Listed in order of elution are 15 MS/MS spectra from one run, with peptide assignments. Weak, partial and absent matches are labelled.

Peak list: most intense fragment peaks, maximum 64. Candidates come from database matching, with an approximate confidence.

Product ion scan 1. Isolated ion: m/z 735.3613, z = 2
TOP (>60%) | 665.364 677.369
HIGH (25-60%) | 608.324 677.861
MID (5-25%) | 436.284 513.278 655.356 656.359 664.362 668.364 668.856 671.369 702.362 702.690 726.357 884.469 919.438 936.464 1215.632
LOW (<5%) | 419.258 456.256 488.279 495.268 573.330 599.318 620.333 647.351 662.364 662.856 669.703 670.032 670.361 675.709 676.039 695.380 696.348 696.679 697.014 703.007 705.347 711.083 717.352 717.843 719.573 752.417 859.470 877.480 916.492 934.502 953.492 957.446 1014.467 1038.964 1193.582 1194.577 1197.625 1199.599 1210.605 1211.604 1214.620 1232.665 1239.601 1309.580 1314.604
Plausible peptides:
1. [+304.2071]-GGS[+79.9663]GGTRGPPSR 0.50
2. [+304.2071]-GGSGGT[+79.9663]RGPPSR 0.35
Marked peaks, assuming the first: 726.357 (p-18^2); 513.278 (y5); 884.469 (y9); 859.470 (b7-98); 488.279 (b3-98); 1197.625 (b11-98); 456.256 (y4); 599.318 (b11-98^2); 916.492 (b8-98); 495.268 (y5-18); 957.446 (b7); 953.492 (y10-98); 419.258 (b2); 1014.467 (b8); 752.417 (y7-18)

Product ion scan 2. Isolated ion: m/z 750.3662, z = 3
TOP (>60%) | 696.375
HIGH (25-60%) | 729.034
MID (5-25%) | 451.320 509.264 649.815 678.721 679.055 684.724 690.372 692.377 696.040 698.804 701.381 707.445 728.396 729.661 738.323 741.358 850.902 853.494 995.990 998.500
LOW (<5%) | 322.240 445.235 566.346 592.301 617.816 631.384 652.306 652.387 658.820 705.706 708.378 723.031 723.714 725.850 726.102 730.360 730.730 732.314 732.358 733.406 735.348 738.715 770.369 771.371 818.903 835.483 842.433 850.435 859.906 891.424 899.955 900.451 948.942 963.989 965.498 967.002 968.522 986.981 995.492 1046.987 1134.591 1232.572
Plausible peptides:
1. [+304.2071]-M[+15.9949]GHSRQPS[+79.9663]DSSIDK[+304.2071] 0.98
Marked peaks: 729.034 (p-64^3); 649.815 (b9-98^2); 853.494 (y5); 451.320 (y1); 850.902 (b13-98^2); 698.804 (b9^2); 1134.591 (y8-98); 592.301 (b8-98^2); 566.346 (y2); 1232.572 (y8); 835.483 (y5-18); 850.435 (y13-98^2); 968.522 (y6); 445.235 (b5^2)

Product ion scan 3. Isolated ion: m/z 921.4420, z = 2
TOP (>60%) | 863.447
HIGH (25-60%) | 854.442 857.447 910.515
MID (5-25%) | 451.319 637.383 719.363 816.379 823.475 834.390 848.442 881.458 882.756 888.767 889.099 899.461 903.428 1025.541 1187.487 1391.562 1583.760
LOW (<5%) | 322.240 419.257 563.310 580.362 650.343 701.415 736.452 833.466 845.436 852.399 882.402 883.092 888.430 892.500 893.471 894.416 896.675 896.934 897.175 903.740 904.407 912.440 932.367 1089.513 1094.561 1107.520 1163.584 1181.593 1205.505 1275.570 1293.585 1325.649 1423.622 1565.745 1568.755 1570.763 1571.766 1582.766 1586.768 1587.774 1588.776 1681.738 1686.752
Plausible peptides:
1. [+304.2071]-NGSSS[+79.9663]DSSVGEK[+304.2071] 0.98
Marked peaks: 910.515 (y6); 637.383 (y3); 834.390 (b6-98); 451.319 (y1); 1025.541 (y7); 1187.487 (b9-18); 719.363 (b5-98); 1391.562 (b11); 823.475 (y5); 1293.585 (b11-98); 736.452 (y4); 563.310 (b3); 419.257 (b1); 1094.561 (y8-98); 892.500 (y6-18); 912.440 (p-18^2); 1181.593 (y9-98); 1107.520 (b9-98); 580.362 (y2); 650.343 (b4); 1423.622 (y11); 1325.649 (y11-98); 932.367 (b6); 1205.505 (b9)

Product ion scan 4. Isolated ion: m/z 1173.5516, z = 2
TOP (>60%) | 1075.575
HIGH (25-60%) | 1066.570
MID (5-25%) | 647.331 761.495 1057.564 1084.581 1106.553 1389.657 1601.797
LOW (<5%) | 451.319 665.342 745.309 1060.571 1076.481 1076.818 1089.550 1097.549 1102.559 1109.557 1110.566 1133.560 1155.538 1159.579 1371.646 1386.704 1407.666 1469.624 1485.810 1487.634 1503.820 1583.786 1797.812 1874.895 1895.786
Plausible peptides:
1. [+304.2071]-S[+79.9663]TGDSQNLGSSS[+79.9663]PGRK[+304.2071] 0.75
2. [+304.2071]-S[+79.9663]TGDSQNLGSS[+79.9663]SPGRK[+304.2071] 0.05
3. [+304.2071]-S[+79.9663]TGDSQNLGS[+79.9663]SSPGRK[+304.2071] 0.05
Marked peaks, assuming the first: 761.495 (y4); 1601.797 (y12); 647.331 (b4-98); 745.309 (b4); 1487.634 (b12-98); 1503.820 (y12-98); 1583.786 (y12-18); 451.319 (y1); 1797.812 (b15-98); 1895.786 (b15); 1089.550 (b8-98); 1102.559 (y7); 1159.579 (y8); 1386.704 (y10); 1874.895 (y15)

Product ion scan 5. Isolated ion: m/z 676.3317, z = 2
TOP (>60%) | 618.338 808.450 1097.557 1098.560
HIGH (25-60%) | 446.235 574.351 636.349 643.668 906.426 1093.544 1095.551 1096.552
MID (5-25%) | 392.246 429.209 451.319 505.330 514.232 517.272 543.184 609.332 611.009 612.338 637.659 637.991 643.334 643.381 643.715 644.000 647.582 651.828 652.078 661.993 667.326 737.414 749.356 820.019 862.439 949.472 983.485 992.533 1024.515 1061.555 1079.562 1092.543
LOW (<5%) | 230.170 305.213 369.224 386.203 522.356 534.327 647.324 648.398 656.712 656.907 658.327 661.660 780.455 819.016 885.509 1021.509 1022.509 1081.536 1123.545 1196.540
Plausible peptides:
1. [+304.2071]-SIS[+79.9663]YAPSSR 0.99
Marked peaks: 808.450 (b5-98); 446.235 (y4); 906.426 (b5); 574.351 (b3-98); 667.326 (p-18^2); 429.209 (y4-17); 737.414 (b4-98); 862.439 (y8-98); 749.356 (y7-98); 517.272 (y5); 392.246 (b1); 505.330 (b2); 1079.562 (b8-98); 992.533 (b7-98); 305.213 (cleaved tag)

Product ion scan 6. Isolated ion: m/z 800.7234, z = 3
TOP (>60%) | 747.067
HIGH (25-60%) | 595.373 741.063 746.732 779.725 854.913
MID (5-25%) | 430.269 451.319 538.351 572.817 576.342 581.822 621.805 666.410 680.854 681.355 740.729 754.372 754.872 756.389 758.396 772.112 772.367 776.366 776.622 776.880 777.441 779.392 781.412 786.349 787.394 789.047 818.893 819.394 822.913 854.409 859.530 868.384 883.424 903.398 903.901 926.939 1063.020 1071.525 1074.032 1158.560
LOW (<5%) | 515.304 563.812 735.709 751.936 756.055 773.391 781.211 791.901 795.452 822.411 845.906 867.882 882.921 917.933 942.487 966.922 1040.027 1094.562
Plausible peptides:
1. [+304.2071]-RDALVS[+79.9663]TDSEM[+15.9949]EAGSK[+304.2071] 0.65
2. [+304.2071]-RDALVST[+79.9663]DSEM[+15.9949]EAGSK[+304.2071] 0.35
Marked peaks, assuming the first: 595.373 (y3); 854.913 (b13-98^2 isotope); 572.817 (b8-98^2); 666.410 (y4); 819.394 (b12-98^2 isotope); 451.319 (y1); 1158.560 (y8); 854.409 (b13-98^2); 903.901 (b13^2 isotope); 818.893 (b12-98^2); 576.342 (b2); 538.351 (y2); 1071.525 (y7); 779.392 (p-64^3); 430.269 (b5^2); 621.805 (b8^2); 681.355 (b10-98^2 isotope); 680.854 (b10-98^2); 754.872 (b11-98^2 isotope); 777.441 (y5-18); 903.398 (b13^2); 754.372 (b11-98^2); 868.384 (y13-18^2); 859.530 (b5); 942.487 (y6); 966.922 (b15-17^2); 867.882 (b12^2); 882.921 (b14-98^2); 515.304 (b7-98^2); 795.452 (y5); 1094.562 (y8-64)

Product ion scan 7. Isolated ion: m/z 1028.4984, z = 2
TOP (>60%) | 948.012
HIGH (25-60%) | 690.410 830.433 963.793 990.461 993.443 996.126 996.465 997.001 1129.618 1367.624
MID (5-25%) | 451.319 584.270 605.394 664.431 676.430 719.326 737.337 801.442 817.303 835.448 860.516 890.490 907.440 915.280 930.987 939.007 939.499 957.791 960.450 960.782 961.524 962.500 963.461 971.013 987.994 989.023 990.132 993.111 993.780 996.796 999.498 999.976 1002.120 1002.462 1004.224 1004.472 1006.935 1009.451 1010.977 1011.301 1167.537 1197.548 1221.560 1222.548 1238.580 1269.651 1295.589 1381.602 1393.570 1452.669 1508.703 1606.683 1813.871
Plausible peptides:
1. [+304.2071]-NSITDS[+79.9663]QM[+15.9949]DNVK[+304.2071] 0.90
Marked peaks: 835.448 (b5); 664.431 (y3); 451.319 (y1); 719.326 (y9^2); 1238.580 (y8-98); 1002.462 (b6); 1221.560 (y7)

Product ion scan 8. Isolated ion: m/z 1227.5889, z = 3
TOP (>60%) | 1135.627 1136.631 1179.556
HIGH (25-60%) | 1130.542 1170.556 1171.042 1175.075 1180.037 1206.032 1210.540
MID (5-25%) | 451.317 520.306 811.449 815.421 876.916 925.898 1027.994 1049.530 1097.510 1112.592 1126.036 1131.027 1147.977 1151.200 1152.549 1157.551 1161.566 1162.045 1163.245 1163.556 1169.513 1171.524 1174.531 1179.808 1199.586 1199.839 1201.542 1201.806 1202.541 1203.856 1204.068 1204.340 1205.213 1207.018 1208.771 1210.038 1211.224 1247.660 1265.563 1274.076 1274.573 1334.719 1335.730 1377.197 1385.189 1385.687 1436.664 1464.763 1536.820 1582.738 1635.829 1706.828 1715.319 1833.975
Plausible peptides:
1. [+304.2071]-AGSPES[+79.9663]PHTEGTGQEPVTAEAQPNISSEGK[+304.2071] 0.85
Marked peaks: 1136.631 (y8 isotope); 1135.627 (y8); 815.421 (b6-98); 811.449 (y5); 1335.730 (y10 isotope); 1334.719 (y10); 520.306 (b3); 1635.829 (y13); 451.317 (y1); 1049.530 (b8-98)

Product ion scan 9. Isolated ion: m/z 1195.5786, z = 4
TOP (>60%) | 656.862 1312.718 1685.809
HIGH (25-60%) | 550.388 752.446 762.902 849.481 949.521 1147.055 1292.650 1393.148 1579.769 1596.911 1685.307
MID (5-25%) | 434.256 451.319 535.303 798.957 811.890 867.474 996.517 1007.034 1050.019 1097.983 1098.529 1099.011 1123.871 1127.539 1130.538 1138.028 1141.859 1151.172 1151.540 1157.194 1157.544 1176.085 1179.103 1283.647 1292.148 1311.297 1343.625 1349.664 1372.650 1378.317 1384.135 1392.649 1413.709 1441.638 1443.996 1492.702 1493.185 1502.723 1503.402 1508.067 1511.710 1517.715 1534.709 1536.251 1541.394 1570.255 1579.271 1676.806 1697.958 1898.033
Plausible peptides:
1. [+304.2071]-ETPAGERALT[+79.9663]PDSASSGANPESQEDAETPAK[+304.2071]EDSDVK[+304.2071] 0.85
Marked peaks: 656.862 (b10-98^2); 1685.809 (y27^2 isotope); 1312.718 (b10-98); 1579.769 (y25^2 isotope); 949.521 (y12^2); 1292.650 (y18^2 isotope); 550.388 (y2); 752.446 (y4); 1393.148 (b25-98^2 isotope); 1596.911 (y9); 762.902 (b12-98^2); 1685.307 (y27^2); 849.481 (y10^2); 798.957 (y9^2); 811.890 (b12^2); 451.319 (y1); 1579.271 (y25^2); 1292.148 (y18^2); 1050.019 (b19-98^2); 1123.871 (y27^3); 1697.958 (y10); 1099.011 (b19^2); 1392.649 (b25-98^2); 996.517 (y6); 1676.806 (y27-17^2); 1441.638 (b25^2); 434.256 (b1); 1179.103 (y16^2); 867.474 (y5); 535.303 (b2); 1898.033 (y12); 1007.034 (y13^2); 1570.255 (y25-18^2)

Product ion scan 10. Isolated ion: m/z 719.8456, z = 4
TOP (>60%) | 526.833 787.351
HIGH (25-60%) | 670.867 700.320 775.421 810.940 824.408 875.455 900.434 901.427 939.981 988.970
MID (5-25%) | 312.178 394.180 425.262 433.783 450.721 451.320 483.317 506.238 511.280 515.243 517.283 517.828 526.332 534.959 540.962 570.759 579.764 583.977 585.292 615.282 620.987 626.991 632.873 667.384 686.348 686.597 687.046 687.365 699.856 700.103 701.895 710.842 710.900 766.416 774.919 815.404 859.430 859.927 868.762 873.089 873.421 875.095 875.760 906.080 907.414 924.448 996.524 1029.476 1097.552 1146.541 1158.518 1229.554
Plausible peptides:
1. [+304.2071]-K[+304.2071]EVSPDS[+79.9663]SEAEELSDC[+57.0215]LHR 0.85
2. [+304.2071]-K[+304.2071]EVSPDSS[+79.9663]EAEELSDC[+57.0215]LHR 0.10
3. [+304.2071]-K[+304.2071]EVS[+79.9663]PDSSEAEELSDC[+57.0215]LHR 0.05
Marked peaks, assuming the first: 787.351 (y6); 526.833 (b4^2); 939.981 (b12-98^2); 775.421 (b9-98^2); 900.434 (y7); 810.940 (b10-98^2); 988.970 (b12^2); 824.408 (b9^2); 901.427 (b18^3); 700.320 (y5); 875.455 (b11-98^2); 483.317 (b3^2); 632.873 (b6^2); 924.448 (b11^2); 1029.476 (y8); 859.927 (b10^2); 667.384 (b7-98^2); 585.292 (y4); 615.282 (y10^2); 1158.518 (y9); 1097.552 (b15-98^2); 312.178 (y2); 433.783 (b2^2); 1146.541 (b15^2); 579.764 (y9^2); 710.900 (b8-98^2); 996.524 (b13-98^2); 517.828 (b4-18^2); 450.721 (y7^2); 506.238 (y8-18^2); 425.262 (y3); 394.180 (y6^2); 570.759 (y9-18^2); 515.243 (y8^2); 815.404 (b9-18^2); 1229.554 (y10)

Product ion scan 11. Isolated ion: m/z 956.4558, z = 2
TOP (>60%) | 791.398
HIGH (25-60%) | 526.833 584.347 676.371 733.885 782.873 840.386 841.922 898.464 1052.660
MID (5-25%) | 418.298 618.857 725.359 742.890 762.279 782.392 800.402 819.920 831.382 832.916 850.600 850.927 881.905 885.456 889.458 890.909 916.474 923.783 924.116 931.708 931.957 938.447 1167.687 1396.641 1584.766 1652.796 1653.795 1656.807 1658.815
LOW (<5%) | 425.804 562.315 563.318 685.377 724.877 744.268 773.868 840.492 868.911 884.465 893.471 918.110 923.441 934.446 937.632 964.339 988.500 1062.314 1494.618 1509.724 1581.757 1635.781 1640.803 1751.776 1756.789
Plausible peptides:
1. [+304.2071]-LK[+304.2071]SDDS[+79.9663]DDDTL 0.99
Marked peaks: 791.398 (b9-98^2); 840.386 (b9^2); 733.885 (b8-98^2); 676.371 (b7-98^2); 584.347 (b5^2); 841.922 (b10-98^2); 782.873 (b8^2); 1052.660 (b4); 881.905 (b10-18^2); 725.359 (b7^2); 850.600 (b2); 618.857 (b6-98^2); 1167.687 (b5); 890.909 (b10^2); 1396.641 (y10-98); 831.382 (b9-18^2); 418.298 (b1); 762.279 (y7-98); 1494.618 (y10); 1062.314 (y9); 964.339 (y9-98); 937.632 (b3); 773.868 (b8-18^2)

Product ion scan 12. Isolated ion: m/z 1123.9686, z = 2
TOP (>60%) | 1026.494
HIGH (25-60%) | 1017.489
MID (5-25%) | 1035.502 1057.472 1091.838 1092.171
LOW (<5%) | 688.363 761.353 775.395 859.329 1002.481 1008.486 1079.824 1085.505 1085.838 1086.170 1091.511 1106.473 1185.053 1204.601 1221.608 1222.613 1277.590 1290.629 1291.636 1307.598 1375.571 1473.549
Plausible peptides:
1. [+304.2071]-GYYSPYSVS[+79.9663]GSGSTAGS[+79.9663]R 0.30
2. [+304.2071]-GYYSPYSVS[+79.9663]GSGS[+79.9663]TAGSR 0.25
3. [+304.2071]-GYYSPYSVS[+79.9663]GS[+79.9663]GSTAGSR 0.20
4. [+304.2071]-GYYSPYSVS[+79.9663]GSGST[+79.9663]AGSR 0.10
Marked peaks, assuming the first: 1017.489 (b6-18); 1035.502 (b6); 775.395 (b4); 688.363 (b3); 1290.629 (b9-98); 1222.613 (b8 isotope); 1221.608 (b8); 859.329 (y9); 761.353 (y9-98)

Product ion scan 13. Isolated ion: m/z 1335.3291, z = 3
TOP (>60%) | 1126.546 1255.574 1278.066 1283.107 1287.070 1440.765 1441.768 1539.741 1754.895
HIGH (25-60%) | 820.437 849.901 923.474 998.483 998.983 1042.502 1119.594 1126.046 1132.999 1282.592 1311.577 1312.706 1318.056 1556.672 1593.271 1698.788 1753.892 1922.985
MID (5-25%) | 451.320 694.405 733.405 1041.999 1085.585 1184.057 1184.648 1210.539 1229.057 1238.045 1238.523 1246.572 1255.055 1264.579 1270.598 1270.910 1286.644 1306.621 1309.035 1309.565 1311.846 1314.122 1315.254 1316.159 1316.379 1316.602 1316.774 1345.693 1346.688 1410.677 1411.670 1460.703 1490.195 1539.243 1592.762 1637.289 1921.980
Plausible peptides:
1. [+304.2071]-VEEASPPAVQQPTDPASPTVATT[+79.9663]PEPVGGDAGDK[+304.2071] 0.65
2. [+304.2071]-VEEASPPAVQQPTDPASPTVAT[+79.9663]TPEPVGGDAGDK[+304.2071] 0.20
Marked peaks, assuming the first: 1441.768 (b11 isotope); 1126.546 (y20^2 isotope); 1754.895 (b14 isotope); 1440.765 (b11); 820.437 (b5); 1593.271 (y29^2 isotope); 1753.892 (b14); 998.983 (y17^2 isotope); 923.474 (y7); 1698.788 (y14); 1119.594 (y9); 1042.502 (y18^2 isotope); 998.483 (y17^2); 1126.046 (y20^2); 1922.985 (b16 isotope); 1312.706 (b10); 849.901 (y14^2); 1041.999 (y18^2); 1184.648 (b9); 1921.980 (b16); 1346.688 (y11 isotope); 694.405 (y4); 1592.762 (y29^2); 733.405 (b4); 1345.693 (y11); 1085.585 (b8); 1410.677 (y25^2); 451.320 (y1)

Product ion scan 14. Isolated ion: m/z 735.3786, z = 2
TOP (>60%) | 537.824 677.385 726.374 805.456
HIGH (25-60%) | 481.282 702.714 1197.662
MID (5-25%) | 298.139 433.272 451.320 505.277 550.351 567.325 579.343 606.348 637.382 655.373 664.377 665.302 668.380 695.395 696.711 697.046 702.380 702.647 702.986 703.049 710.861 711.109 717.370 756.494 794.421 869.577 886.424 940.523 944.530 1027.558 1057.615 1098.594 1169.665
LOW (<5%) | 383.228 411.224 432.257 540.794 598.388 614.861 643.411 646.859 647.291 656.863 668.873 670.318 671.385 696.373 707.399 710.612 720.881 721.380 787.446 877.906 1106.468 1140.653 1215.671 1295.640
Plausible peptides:
1. [+42.0106]-TAT[+79.9663]LRPYLSAVR 0.99
Marked peaks: 805.456 (y7); 537.824 (y9^2); 726.374 (p-18^2); 481.282 (y8^2); 1197.662 (b11-98); 664.377 (b6-98); 665.302 (b5); 567.325 (b5-98); 944.530 (y8-17); 1098.594 (b10-98); 579.343 (y10-98^2); 1057.615 (y9-17); 1027.558 (b9-98); 940.523 (b8-98); 298.139 (b3-98); 614.861 (y11-98^2); 1295.640 (b11); 432.257 (y4); 787.446 (y7-18); 411.224 (b4-98); 647.291 (b5-18)

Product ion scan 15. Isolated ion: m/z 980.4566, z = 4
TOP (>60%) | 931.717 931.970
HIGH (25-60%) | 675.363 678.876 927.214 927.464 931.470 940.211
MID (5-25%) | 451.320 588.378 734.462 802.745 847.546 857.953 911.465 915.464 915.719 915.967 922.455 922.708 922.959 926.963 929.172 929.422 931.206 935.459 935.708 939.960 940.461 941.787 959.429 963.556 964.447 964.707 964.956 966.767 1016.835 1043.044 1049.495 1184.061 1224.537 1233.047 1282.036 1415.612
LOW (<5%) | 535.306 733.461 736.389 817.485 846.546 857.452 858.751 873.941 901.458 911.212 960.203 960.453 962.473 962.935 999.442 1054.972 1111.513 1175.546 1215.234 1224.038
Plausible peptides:
1. [+304.2071]-TEAS[+79.9663]PESM[+15.9949]LS[+79.9663]PSHGSNLIEDPLEAETQHK[+304.2071] 0.65
2. [+304.2071]-TEAS[+79.9663]PES[+79.9663]M[+15.9949]LSPSHGSNLIEDPLEAETQHK[+304.2071] 0.20
Marked peaks, assuming the first: 678.876 (y9^2); 675.363 (b4-98); 451.320 (y1); 802.745 (y19^3); 588.378 (y2); 1043.044 (y16^2); 1049.495 (y25^3); 1282.036 (b20^2); 1233.047 (b20-98^2); 1415.612 (b10-98); 857.953 (y12^2 isotope); 736.389 (y10^2); 817.485 (y4); 901.458 (b6-98); 535.306 (b2); 857.452 (y12^2); 999.442 (b6)

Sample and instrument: The sample comes from Mus musculus. The study asks how the Parkinson's disease-linked LRRK2 G2019S variant, and a kinase-dead D1994A mutant, change LRRK2 substrate phosphorylation in mouse bone marrow-derived macrophages after lysosomal damage. Wild-type and mutant macrophages, untreated or treated with LLOMe, were compared by TMTpro 16-plex proteomics and phosphoproteomics with four replicates per condition. Recorded for this sample: material: bone marrow-derived macrophages. Proteins were cut into peptides with trypsin. Mass spectrometer Orbitrap Eclipse, fragmentation CID.